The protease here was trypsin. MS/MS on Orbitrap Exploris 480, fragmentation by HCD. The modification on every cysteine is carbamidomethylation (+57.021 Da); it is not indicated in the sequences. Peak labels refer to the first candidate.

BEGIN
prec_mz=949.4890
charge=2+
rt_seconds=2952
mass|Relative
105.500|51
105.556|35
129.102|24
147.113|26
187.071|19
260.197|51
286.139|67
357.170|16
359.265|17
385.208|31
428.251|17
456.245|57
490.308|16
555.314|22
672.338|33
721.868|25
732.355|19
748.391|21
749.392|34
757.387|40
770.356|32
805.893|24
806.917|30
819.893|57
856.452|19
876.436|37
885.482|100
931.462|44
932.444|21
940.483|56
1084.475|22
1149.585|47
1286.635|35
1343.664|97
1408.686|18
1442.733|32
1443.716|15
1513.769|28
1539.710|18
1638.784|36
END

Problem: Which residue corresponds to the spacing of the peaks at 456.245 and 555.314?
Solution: Delta = 99.069; match: valine (V) (residue mass 99.068).

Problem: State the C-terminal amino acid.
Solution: K (lysine).

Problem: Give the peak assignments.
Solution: 129.102 (y1-H2O), 147.113 (y1), 187.071 (b2), 260.197 (y2), 286.139 (b3), 359.265 (y3), 385.208 (b4), 428.251 (a5), 456.245 (b5), 490.308 (y4), 555.314 (b6), 672.338 (y12²⁺), 721.868 (y13²⁺), 748.391 (y6), 749.392 (b8), 757.387 (y14²⁺), 770.356 (b15²⁺), 806.917 (y15²⁺), 819.893 (b16²⁺), 856.452 (y16²⁺), 876.436 (b17²⁺), 940.483 (precursor-H2O²⁺), 1149.585 (y10), 1286.635 (y11), 1343.664 (y12), 1442.733 (y13), 1513.769 (y14), 1539.710 (b15), 1638.784 (b16)

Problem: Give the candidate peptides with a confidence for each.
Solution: GEVVAVGHGTKDEEMVLK [0.99]

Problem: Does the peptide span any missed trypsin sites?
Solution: Yes; the enzyme missed 1, after K11.